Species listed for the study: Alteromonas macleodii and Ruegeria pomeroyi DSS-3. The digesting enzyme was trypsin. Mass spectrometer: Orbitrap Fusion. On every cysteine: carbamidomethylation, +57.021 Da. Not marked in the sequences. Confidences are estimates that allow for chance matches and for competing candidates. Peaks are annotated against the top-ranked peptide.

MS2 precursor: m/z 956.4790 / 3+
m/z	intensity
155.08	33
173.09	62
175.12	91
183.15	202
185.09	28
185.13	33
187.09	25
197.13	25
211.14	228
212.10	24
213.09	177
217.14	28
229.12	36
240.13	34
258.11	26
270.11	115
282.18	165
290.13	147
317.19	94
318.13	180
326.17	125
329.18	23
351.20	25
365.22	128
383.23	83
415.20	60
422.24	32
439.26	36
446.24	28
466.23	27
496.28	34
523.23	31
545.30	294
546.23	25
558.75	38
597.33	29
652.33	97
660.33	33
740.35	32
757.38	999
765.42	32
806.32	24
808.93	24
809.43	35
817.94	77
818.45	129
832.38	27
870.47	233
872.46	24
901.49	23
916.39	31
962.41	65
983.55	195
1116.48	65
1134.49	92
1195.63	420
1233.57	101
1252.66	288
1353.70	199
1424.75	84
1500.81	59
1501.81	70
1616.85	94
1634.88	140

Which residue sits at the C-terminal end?
Arginine, symbol R.

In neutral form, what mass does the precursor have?
Neutral mass = 3 × (m/z − 1.00728) = 2866.415 Da.

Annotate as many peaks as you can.
175.12 = y1, 317.19 = y3, 446.24 = y4, 545.30 = y5, 660.33 = y6, 757.38 = y7, 870.47 = y8, 983.55 = y9, 1195.63 = y11, 1252.66 = y12, 1353.70 = y13, 1424.75 = y14, 1634.88 = y16, 817.94 = y16^2+, 318.13 = b2, 546.23 = b4, 806.32 = b6, 962.41 = b8, 1134.49 = b10, 1233.57 = b11, 740.35 = y7-NH3, 1616.85 = y16-H2O, 808.93 = y16-H2O^2+, 809.43 = y16-NH3^2+, 1116.48 = b10-H2O, 290.13 = a2, 155.08 = int. GP, 173.09 = int. TA, 183.15 = int. PL-CO, 185.09 = int. PD-CO, 185.13 = int. LA, 197.13 = int. VP, 211.14 = int. PL, 213.09 = int. PD, 229.12 = int. LD, 270.11 = int. GPD, 282.18 = int. PLA, 326.17 = int. PDL, 329.18 = int. GVTA, 383.23 = int. PLAT, 415.20 = int. WLD, 439.26 = int. PDLL, 818.45 = y16^2+ isotope

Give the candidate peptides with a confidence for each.
MWLDMEGVTAVPLATGPDLLPDVEAAR
Probability correct: 0.99
Could also be: none found

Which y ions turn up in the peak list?
y1, y3, y4, y5, y6, y7, y8, y9, y11, y12, y13, y14 and y16.